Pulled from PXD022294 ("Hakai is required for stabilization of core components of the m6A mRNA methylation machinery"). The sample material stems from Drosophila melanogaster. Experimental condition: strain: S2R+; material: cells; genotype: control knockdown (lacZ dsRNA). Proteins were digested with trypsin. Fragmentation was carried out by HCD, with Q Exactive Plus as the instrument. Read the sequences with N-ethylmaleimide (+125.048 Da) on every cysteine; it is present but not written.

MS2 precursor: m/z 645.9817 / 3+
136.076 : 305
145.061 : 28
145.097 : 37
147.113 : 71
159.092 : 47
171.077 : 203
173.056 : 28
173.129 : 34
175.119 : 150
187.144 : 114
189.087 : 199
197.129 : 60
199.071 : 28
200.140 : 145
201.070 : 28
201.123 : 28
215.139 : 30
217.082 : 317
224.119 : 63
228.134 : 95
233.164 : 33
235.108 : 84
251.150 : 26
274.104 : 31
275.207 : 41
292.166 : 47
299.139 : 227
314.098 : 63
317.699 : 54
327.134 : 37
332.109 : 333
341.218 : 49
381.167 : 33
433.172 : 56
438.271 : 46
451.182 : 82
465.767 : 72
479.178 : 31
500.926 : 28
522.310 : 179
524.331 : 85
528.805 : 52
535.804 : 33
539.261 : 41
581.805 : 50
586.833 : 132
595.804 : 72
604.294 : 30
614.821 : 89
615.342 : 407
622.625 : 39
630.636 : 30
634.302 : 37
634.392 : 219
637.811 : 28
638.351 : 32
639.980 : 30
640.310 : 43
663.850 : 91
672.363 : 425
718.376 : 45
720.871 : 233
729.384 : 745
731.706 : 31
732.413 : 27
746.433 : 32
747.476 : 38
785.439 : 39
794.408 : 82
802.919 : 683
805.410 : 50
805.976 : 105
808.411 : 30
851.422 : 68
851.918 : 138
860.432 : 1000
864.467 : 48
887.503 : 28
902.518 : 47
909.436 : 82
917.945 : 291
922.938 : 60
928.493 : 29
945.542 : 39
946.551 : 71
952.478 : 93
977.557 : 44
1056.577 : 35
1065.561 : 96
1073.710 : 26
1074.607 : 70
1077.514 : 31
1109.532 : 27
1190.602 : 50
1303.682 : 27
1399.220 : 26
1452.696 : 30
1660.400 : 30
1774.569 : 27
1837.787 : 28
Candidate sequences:
#1 TDDFNNGEIQNFPIRR, confident, 99%
PTMs: none
Elemental formula: C83H126N26O28
Theoretical neutral mass: 1934.9235 Da
Error: -0.1 ppm
Bonds covered: 10 of 15
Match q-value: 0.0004
Source protein: Solute carrier family 12 member 9 (Dmel\CG10413, Q9VJ75)
Fragment matches: y1 (175.12) | a2 (189.09) | b2-H2O (199.07) | b2 (217.08) | b3-H2O (314.10) | b3 (332.11) | a4 (451.18) | y7²⁺ (465.77) | b4 (479.18) | y8²⁺ (522.31) | y4-NH3 (524.33) | y9²⁺ (586.83) | y10²⁺ (615.34) | prec-H2O³⁺ (639.98) | prec-NH3³⁺ (640.31) | y11-NH3²⁺ (663.85) | y11²⁺ (672.36) | y12-NH3²⁺ (720.87) | y12²⁺ (729.38) | y6-NH3 (785.44) | y13-NH3²⁺ (794.41) | y13²⁺ (802.92) | y14-H2O²⁺ (851.42) | y14-NH3²⁺ (851.92) | y14²⁺ (860.43) | y15-NH3²⁺ (909.44) | y15²⁺ (917.95)
Likely also present: YYWGHKEILIPVYKK/3 at m/z 646.36, with y1 (147.11) | y2 (275.21) | b2 (327.13) | y3 (438.27) | y5 (634.39) | y6 (747.48) | b8 (1077.51) | b9 (1190.60) | b10 (1303.68)